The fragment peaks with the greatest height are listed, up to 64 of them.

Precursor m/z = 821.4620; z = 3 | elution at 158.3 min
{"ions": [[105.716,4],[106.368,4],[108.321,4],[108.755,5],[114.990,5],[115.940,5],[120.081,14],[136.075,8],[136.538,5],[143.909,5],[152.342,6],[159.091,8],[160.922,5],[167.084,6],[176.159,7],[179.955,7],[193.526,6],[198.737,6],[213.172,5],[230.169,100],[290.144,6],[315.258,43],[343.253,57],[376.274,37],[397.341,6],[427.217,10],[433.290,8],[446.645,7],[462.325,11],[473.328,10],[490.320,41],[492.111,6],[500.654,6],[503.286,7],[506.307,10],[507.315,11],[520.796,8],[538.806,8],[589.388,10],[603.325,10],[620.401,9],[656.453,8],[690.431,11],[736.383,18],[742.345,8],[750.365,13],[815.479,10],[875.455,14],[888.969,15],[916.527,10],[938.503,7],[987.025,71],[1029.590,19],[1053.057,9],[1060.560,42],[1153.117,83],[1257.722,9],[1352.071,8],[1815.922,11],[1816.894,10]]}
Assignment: [TMT6plex]-IFPVETLVEEAIRC[Carbamidomethyl]AEK[TMT6plex]
Reliability: almost certain
Precursor mass error: -0.6 ppm
Matched intensity: 59%
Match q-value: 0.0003
Neutral mass: 2461.364 Da
Stretches of unproven order: L7-E9, I12-R13, C14-E16
Assignments: {"120.081": "Imm-F", "230.169": "tag ion", "315.258": "a1+", "343.253": "b1+", "376.274": "y1+", "427.217": "internal-PVET", "462.325": "a2+", "490.320": "b2+", "503.286": "y6++", "538.806": "y7++", "603.325": "y8++", "736.383": "y4+", "815.479": "b5+", "875.455": "y5-NH3+", "888.969": "y13++", "916.527": "b6+", "938.503": "y14++", "987.025": "y15++", "1060.560": "y16++", "1257.722": "b9+"}

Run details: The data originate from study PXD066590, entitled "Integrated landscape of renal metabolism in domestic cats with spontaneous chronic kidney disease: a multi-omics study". Sample organism: Felis catus. Sample details: material: kidney medulla. Protein digestion was performed with trypsin. Measurements were performed with Orbitrap Fusion Lumos as the instrument.